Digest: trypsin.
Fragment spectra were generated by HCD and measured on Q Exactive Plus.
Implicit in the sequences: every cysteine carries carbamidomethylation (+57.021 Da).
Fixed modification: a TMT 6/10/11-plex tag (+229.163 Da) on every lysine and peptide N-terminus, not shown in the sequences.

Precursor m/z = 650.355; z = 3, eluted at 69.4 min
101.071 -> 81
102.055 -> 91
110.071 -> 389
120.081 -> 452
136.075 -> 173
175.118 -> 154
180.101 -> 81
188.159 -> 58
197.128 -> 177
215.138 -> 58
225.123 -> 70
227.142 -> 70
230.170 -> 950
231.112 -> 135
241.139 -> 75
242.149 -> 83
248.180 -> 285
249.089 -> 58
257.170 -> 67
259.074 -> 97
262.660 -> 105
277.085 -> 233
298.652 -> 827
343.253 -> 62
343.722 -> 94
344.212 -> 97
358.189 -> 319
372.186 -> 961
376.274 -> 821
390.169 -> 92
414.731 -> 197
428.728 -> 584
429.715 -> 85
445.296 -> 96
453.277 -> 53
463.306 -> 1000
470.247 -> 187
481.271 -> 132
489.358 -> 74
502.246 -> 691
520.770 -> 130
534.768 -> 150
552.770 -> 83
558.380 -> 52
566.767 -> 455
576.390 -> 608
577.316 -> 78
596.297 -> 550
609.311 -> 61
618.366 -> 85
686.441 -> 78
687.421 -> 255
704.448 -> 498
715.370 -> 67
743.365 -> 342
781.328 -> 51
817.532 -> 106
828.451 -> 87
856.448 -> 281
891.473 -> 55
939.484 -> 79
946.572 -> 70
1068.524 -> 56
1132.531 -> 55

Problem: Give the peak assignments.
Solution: 376.27 y1+ +K | 463.31 y2+ +S | 576.39 y3+ +L | 704.45 y4+ +Q | 817.53 y5+ +I | 946.57 y6+ +E | 344.21 b1+ +N | 481.27 b2+ +H | 241.14 b2++ | 596.30 b3+ +D | 298.65 b3++ | 743.37 b4+ +F | 372.19 b4++ | 856.45 b5+ +L | 428.73 b5++ | 502.25 b6++ +M(ox) | 1132.53 b7+ +E | 566.77 b7++ | 445.30 y2-H2O+ | 558.38 y3-H2O+ | 686.44 y4-H2O+ | 687.42 y4-NH3+ | 343.72 y4-H2O++ | 939.48 b6-CH4SO+ | 1068.52 b7-CH4SO+ | 453.28 a2+ | 715.37 a4+ | 828.45 a5+ | 242.15 int IQ | 249.09 int M(ox)E-CO | 259.07 int M(ox)E-H2O | 277.09 int M(ox)E | 390.17 int LM(ox)E | 101.07 imm(Q) | 102.06 imm(E) | 110.07 imm(H) | 120.08 imm(F) | 230.17 intact tag

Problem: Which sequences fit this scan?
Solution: NHDFLM(ox)EIQLSK
Estimated confidence: 99%

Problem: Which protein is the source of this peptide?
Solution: Autophagy-related protein 2 homolog B (Atg2b, Q80XK6), residues 1601 to 1612.